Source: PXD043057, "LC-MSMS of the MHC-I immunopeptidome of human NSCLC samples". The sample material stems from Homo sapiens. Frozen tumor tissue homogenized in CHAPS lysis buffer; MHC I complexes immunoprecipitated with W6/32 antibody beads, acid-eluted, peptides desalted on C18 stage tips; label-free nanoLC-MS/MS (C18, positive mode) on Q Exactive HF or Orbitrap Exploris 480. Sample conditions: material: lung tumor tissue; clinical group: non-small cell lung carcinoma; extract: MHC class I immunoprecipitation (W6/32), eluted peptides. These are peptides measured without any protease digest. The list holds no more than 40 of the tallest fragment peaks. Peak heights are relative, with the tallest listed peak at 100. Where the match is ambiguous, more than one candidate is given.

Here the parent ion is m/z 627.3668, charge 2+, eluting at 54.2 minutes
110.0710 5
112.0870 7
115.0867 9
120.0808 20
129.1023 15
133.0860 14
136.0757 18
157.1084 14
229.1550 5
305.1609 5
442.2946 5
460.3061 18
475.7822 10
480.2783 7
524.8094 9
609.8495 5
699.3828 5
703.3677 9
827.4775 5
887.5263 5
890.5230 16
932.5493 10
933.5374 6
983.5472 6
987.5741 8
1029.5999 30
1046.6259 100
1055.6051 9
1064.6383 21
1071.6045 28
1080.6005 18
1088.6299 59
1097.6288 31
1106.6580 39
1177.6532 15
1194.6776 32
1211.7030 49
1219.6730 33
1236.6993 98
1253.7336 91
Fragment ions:
112.0870,immonium R-NH3
120.0808,immonium F
136.0757,immonium Y
305.1609,y2-NH3
703.3677,b5-NH3
932.5493,b7
983.5472,y7-NH3
1071.6045,b8-NH3
1080.6005,y8-NH3
1088.6299,b8
1097.6288,y8
1253.7336,precursor
Possible sequences:
* RPYFRIVRF [90%]
PTMs: none; Mass error: -0.2 ppm; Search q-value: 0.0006; Organism: Homo sapiens; Observed mass: 1252.719 Da; Order taken from the database: P2-V7